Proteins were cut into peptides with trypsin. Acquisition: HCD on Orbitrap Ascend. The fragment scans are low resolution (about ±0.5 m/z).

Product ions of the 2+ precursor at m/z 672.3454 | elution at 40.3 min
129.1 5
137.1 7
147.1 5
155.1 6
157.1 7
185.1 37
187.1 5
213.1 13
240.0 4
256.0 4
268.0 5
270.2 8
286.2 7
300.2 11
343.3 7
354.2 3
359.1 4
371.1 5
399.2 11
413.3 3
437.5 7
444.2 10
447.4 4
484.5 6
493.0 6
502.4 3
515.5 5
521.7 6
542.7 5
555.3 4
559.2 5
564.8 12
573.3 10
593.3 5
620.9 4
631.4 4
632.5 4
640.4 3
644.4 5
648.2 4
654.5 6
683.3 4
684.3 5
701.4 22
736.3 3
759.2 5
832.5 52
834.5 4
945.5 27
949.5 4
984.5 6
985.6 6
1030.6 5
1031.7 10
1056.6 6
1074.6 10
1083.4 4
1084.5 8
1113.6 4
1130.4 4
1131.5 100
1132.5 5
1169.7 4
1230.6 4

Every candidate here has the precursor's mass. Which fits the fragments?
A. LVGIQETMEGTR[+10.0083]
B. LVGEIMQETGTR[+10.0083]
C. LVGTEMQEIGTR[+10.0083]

Answer: B, LVGEIMQETGTR[+10.0083]. Ion matches (b and y): 9 for A, 14 for B and 11 for C.

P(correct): 99%
Assignments:
  1131.5 y10
  832.5 y7
  185.1 y1
  945.5 y8
  701.4 y6
  213.1 b2
  399.2 b4
  573.3 y5
  1074.6 y9
  444.2 y4
  270.2 b3
  286.2 y2
  343.3 y3
  984.5 b9-NH3
  1056.6 y9-H2O
  684.3 y6-NH3
  1132.5 y10 isotope
  371.1 a4
  555.3 y5-H2O
  1113.6 y10-H2O
  683.3 y6-H2O
  1230.6 y11